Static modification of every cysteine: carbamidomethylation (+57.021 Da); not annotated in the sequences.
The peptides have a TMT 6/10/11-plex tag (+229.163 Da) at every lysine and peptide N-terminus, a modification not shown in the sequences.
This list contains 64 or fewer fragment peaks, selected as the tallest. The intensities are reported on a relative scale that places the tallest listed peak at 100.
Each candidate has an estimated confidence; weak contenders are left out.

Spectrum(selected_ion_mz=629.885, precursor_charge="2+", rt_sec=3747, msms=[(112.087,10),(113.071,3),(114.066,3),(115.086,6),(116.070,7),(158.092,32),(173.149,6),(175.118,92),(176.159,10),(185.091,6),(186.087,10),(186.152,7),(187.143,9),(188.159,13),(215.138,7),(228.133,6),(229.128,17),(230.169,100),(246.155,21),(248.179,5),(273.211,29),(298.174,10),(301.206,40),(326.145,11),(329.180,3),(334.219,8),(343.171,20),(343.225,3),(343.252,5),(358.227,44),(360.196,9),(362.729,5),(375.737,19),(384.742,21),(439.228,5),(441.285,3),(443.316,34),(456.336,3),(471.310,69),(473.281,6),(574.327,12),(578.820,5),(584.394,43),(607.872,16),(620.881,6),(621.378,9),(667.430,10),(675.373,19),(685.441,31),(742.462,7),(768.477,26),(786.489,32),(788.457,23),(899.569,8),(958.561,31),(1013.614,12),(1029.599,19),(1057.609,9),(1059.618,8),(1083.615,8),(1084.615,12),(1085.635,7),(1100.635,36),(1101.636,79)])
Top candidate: AGILTTLNAR
Confidence: firm
Mods: only the fixed ones; Formula: C52[13C]4H100N15[15N]O16; Calculated monoisotopic mass: 1257.7608 Da; Share of listed intensity explained: 68%; Bonds covered: 9 of 9; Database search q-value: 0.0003; Organism: Mus musculus; Measured neutral mass: 1257.755 Da
Peak labels:
112.087	imm(R-NH3)
158.092	y1-NH3
175.118	y1
186.087	internal-NA
187.143	internal-LT-CO
215.138	internal-LT
228.133	internal-LN
229.128	y2-NH3
230.169	whole tag
246.155	y2
273.211	a1
301.206	b1
329.180	internal-TLN
343.171	y3-NH3
358.227	b2
360.196	y3
443.316	a3
471.310	b3
473.281	y4
574.327	y5
584.394	b4
620.881	p-H2O^2+
667.430	b5-H2O
675.373	y6
685.441	b5
768.477	b6-H2O
786.489	b6
788.457	y7
899.569	b7
958.561	y9
1013.614	b8

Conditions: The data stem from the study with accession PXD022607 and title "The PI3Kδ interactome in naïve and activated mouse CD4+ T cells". The material is from Mus musculus. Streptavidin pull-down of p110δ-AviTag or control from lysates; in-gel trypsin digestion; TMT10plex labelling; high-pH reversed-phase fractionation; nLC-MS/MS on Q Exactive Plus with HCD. Experimental condition: material: CD4+ T cell blasts; extract: streptavidin affinity purification; mixed: p110δ-AviTag vs control pull-down, unstimulated vs TCR-stimulated. Digestion protease: trypsin. Measured on Q Exactive Plus (HCD).